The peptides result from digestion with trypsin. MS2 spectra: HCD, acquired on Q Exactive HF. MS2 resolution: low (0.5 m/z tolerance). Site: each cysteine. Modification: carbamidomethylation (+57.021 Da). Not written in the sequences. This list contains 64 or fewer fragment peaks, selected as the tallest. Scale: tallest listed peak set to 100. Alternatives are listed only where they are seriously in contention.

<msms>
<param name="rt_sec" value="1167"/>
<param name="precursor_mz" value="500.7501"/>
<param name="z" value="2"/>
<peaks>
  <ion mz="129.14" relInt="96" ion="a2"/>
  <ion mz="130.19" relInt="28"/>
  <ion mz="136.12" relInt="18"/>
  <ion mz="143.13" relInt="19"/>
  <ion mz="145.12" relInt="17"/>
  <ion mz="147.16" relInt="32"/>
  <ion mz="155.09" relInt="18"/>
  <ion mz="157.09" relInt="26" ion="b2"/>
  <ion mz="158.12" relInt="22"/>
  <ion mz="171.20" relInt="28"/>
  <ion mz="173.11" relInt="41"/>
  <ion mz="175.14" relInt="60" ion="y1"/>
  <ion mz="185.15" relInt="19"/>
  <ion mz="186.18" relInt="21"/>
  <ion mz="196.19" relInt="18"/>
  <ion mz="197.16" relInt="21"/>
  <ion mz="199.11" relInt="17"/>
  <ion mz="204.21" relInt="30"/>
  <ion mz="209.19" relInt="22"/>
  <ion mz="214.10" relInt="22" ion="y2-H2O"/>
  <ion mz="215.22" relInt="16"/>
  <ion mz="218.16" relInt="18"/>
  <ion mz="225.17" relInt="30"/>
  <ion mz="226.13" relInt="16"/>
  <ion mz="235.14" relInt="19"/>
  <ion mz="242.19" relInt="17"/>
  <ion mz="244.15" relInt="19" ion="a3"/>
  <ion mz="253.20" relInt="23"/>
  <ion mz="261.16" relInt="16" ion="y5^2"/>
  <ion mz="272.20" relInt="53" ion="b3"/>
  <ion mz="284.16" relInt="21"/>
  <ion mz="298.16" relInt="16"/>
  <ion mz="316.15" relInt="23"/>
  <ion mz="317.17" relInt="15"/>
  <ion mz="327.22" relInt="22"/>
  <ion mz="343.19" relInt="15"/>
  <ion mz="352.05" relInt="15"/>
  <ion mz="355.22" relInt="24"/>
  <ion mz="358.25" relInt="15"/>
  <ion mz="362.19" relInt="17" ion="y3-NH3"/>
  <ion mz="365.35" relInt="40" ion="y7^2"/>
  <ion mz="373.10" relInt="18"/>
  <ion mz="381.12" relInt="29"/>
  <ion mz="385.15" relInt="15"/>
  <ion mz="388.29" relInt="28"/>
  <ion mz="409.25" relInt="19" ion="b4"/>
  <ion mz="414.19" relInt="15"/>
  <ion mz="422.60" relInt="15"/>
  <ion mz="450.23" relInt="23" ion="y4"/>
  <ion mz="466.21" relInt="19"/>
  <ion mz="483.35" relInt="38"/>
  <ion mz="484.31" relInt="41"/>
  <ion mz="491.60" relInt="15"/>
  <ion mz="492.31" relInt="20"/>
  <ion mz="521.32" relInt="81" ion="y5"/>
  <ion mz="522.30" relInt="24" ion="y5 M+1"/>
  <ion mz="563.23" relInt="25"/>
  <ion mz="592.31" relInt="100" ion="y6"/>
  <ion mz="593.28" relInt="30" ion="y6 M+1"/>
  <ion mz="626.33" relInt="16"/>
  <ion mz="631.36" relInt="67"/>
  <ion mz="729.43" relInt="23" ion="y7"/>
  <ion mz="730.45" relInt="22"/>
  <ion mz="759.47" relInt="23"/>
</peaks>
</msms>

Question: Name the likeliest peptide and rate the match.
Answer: GVDHAAAFGR
Confidence in the match: 99%

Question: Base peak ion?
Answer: At m/z 592.31: y6, corresponding to the last 6 residues (AAAFGR), charge 1+.

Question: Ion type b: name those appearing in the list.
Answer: b2, b3 and b4.

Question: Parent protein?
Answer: Glyoxalase domain-containing protein 4 (GLOD4, Q9HC38), residues 207 to 216.